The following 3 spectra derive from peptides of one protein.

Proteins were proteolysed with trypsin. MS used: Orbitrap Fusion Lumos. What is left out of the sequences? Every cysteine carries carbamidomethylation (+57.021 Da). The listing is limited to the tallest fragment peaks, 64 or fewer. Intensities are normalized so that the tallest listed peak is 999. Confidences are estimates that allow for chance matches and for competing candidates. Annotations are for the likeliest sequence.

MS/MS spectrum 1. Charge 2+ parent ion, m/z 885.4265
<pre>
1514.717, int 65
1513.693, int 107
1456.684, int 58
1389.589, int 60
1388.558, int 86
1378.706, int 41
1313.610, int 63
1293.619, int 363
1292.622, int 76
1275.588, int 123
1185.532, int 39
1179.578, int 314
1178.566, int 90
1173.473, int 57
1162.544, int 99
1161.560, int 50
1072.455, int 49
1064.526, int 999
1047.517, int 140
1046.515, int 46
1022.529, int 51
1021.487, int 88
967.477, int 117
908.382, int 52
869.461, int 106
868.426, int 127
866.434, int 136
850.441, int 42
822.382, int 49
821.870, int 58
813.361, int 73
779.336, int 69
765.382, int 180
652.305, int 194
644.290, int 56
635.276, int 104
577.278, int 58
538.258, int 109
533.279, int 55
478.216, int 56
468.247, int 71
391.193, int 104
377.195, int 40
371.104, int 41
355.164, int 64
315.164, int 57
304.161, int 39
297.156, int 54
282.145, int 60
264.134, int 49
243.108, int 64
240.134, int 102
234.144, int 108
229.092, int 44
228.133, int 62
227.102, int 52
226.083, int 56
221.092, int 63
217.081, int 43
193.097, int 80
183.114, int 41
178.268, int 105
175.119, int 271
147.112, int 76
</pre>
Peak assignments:
| m/z | ion |
|---|---|
| 175.119 | y1 |
| 304.161 | y2 |
| 391.193 | y3 |
| 538.258 | y4 |
| 652.305 | y5 |
| 765.382 | y6 |
| 866.434 | y7 |
| 967.477 | y8 |
| 1064.526 | y9 |
| 1178.566 | y10 |
| 1292.622 | y11 |
| 315.164 | b4 |
| 635.276 | y5-NH3 |
| 1046.515 | y9-H2O |
| 1047.517 | y9-NH3 |
| 1161.560 | y10-NH3 |
| 1275.588 | y11-NH3 |
| 240.134 | b3-H2O |
| 297.156 | b4-H2O |
| 193.097 | int(GY-CO) |
| 217.081 | int(SE) |
| 221.092 | int(GY) |
| 228.133 | int(LN) |
| 229.092 | int(NN) |
Putative peptide: GSIGYNNPTTLNFSER
Conf.: confident, 99%

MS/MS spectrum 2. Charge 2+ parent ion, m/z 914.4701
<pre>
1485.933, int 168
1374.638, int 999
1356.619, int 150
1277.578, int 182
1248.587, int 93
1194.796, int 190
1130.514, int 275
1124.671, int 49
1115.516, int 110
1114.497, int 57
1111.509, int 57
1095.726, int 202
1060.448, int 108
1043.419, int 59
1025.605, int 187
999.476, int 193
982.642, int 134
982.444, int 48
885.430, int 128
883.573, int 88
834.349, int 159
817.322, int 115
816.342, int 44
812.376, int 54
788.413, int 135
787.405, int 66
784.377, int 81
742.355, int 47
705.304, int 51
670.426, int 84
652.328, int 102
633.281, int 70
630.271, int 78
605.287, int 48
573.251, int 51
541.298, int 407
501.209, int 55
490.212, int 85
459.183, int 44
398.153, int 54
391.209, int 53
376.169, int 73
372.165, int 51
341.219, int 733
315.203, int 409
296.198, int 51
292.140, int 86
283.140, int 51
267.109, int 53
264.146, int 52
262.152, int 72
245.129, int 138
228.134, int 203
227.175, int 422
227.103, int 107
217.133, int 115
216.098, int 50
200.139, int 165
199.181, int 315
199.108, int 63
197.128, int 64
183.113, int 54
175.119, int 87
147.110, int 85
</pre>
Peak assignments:
| m/z | ion |
|---|---|
| 147.110 | y1 |
| 315.203 | y3 |
| 541.298 | y5 |
| 784.377 | y7 |
| 885.430 | y8 |
| 999.476 | y9 |
| 1130.514 | y10 |
| 1277.578 | y11 |
| 1374.638 | y12 |
| 227.175 | b2 |
| 341.219 | b3 |
| 200.139 | y2-H2O |
| 652.328 | y6-H2O |
| 982.444 | y9-NH3 |
| 1356.619 | y12-H2O |
| 199.181 | a2 |
| 199.108 | int(EP-CO) |
| 216.098 | int(NT) |
| 217.133 | int(PF-CO) |
| 227.103 | int(EP) |
| 228.134 | int(LN) |
| 245.129 | int(PF) |
| 376.169 | int(PFM) |
| 459.183 | int(NTNE) |
| 490.212 | int(PFMN) |
| 705.304 | int(PFMNTN) |
Putative peptide: ILNLPFMNTNEPEPAK
Conf.: confident, 99%

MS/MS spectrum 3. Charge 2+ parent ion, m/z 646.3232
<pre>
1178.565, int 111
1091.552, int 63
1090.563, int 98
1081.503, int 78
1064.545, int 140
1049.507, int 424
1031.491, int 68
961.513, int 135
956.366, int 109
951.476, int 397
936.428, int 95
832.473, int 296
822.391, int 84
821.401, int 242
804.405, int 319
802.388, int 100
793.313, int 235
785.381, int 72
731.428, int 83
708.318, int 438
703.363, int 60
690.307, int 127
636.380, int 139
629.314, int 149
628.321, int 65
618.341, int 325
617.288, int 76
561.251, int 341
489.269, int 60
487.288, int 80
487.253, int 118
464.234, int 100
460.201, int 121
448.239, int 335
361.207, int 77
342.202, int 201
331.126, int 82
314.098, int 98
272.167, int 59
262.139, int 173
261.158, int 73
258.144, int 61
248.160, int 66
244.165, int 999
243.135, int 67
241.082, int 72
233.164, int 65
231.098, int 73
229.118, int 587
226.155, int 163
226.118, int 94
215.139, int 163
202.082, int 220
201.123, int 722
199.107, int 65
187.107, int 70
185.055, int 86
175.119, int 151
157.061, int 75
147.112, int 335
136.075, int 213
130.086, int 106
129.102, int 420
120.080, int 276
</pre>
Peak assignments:
| m/z | ion |
|---|---|
| 147.112 | y1 |
| 262.139 | y2 |
| 361.207 | y3 |
| 448.239 | y4 |
| 618.341 | y6 |
| 731.428 | y7 |
| 832.473 | y8 |
| 961.513 | y9 |
| 1090.563 | y10 |
| 202.082 | b2 |
| 331.126 | b3 |
| 129.102 | y1-H2O |
| 130.086 | y1-NH3 |
| 185.055 | b2-NH3 |
| 314.098 | b3-NH3 |
| 258.144 | int(GIS) |
Putative peptide: SNEETLGISVDK
Conf.: confident, 99%

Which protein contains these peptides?
Uncharacterized protein (g.37678, A0A1B6F2Y0, Cuerna arida).

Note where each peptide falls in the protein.
ILNLPFMNTNEPEPAK (94-109), SNEETLGISVDK (468-479), GSIGYNNPTTLNFSER (480-495).

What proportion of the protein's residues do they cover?
44/729 residues (6%).